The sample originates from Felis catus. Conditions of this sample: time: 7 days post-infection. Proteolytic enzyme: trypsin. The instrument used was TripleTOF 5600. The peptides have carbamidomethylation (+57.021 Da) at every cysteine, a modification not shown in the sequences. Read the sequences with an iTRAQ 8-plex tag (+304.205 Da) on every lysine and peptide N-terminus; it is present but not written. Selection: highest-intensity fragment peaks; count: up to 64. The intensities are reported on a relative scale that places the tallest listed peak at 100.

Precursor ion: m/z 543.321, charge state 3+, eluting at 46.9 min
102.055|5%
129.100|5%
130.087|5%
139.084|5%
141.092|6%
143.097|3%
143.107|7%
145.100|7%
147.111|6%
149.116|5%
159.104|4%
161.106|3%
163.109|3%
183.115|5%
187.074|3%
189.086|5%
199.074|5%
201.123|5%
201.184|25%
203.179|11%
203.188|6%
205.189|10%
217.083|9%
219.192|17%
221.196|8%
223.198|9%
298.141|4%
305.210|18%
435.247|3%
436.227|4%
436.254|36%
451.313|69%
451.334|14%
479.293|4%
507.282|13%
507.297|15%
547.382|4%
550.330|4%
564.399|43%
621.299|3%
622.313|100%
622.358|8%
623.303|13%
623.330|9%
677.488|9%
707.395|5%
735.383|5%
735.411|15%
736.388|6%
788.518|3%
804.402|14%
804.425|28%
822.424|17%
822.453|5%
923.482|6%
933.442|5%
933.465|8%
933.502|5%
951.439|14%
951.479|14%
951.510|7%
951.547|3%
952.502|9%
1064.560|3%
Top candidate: MADLSELLK
Reliability: almost certain
Theoretical neutral mass: 1626.9476 Da; Matched intensity: 58%; Backbone bonds with an ion: 8 of 8; Taxon: Felis catus
Fragment assignments: 102.055 [immonium E], 183.115 [int(LS-H2O)], 189.086 [int(SE-CO)], 201.123 [int(LS)], 217.083 [int(SE)], 305.210 [whole tag], 436.254 [b1+], 451.313 [y1+], 479.293 [a2+], 507.297 [b2+], 547.382 [y2-NH3+], 564.399 [y2+], 622.313 [b3+], 677.488 [y3+], 735.411 [b4+], 788.518 [y4-H2O+], 804.425 [b5-H2O+], 822.424 [b5+], 923.482 [a6+], 933.465 [b6-H2O+], 951.479 [b6+], 1064.560 [b7+]